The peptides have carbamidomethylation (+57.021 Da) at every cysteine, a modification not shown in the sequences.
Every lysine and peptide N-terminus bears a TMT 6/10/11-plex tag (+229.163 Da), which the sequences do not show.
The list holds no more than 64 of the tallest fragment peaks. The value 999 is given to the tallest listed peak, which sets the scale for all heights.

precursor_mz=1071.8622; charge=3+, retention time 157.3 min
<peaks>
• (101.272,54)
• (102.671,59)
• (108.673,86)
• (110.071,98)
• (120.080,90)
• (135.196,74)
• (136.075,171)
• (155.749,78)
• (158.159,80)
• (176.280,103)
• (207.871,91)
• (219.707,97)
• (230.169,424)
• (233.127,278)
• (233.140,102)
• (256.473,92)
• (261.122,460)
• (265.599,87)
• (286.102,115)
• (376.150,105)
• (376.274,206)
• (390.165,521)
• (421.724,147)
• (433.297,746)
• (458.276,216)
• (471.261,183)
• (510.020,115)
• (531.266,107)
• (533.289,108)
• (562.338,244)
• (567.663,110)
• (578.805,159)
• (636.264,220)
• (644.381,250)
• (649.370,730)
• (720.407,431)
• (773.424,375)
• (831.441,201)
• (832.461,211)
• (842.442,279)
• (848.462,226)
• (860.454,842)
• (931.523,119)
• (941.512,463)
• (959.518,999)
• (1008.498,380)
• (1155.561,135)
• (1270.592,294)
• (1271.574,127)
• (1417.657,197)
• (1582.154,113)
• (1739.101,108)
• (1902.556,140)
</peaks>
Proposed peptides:
1) LDSVESVLPYEYTAFDFCQASEGK - 0.99
Modifications: only the fixed ones | Formula: C139[13C]8H219N29[15N]2O47S | Calculated mass: 3212.5629 Da | Explained intensity: 76% | Bonds covered: 15 of 23 | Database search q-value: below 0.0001 | Taxon: Felis catus | Neutral mass: 3212.565 Da
Peak identities:
- 120.08: immonium F
- 136.08: immonium Y
- 230.17: intact tag
- 233.13: int. PY-CO
- 261.12: int. PY
- 376.27: y1
- 390.17: int. PYE
- 433.30: y2
- 458.28: b2
- 562.34: y3
- 644.38: b4
- 649.37: y4
- 720.41: y5
- 773.42: b5
- 831.44: y6-NH3
- 832.46: a6
- 842.44: b6-H2O
- 848.46: y6
- 860.45: b6
- 931.52: a7
- 941.51: b7-H2O
- 959.52: b7
- 1008.50: y7
- 1155.56: y8
- 1270.59: y9
- 1417.66: y10

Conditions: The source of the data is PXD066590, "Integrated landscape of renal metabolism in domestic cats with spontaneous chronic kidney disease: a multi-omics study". Source organism: Felis catus. Sample details: material: kidney cortex. Digestion of the proteins employed trypsin. For these measurements the instrument was Orbitrap Fusion Lumos.